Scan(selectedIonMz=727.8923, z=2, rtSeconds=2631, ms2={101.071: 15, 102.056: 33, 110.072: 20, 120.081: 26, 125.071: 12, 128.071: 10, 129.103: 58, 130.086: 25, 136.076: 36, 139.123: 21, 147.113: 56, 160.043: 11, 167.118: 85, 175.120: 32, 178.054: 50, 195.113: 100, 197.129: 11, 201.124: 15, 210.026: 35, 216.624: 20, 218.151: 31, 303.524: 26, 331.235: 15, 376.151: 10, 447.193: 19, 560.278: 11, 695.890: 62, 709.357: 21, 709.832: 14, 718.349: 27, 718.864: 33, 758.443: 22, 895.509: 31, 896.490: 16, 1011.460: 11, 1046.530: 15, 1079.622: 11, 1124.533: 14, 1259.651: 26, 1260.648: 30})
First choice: DLM(+15.99)ALHGQEILAK
Assignment confidence: very high
Runners-up: none
Monoisotopic mass: 1453.7599 Da; Mass error: +7.0 ppm; Intensity explained: 41%; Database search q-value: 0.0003; Measured neutral mass: 1453.770 Da; Stretches of unproven order: D1-M3, G7-E9
Peak annotations: p-CH4SO++ 695.89; y1-H2O 129.10; y1 147.11; imm E 102.06; y2 218.15; y8 895.51; y1-NH3 130.09; y7 758.44; imm H 110.07; b4 447.19; y3 331.24; imm Q 101.07; a2 201.12; b10 1124.53; b9 1011.46; y10 1079.62; b5 560.28; b3 376.15

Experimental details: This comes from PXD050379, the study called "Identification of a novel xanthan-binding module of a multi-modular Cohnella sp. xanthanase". The biological material was derived from Cohnella sp. Peptides were produced with trypsin as the protease. The fragmentation method was HCD, and the measurements were made on Q Exactive HF.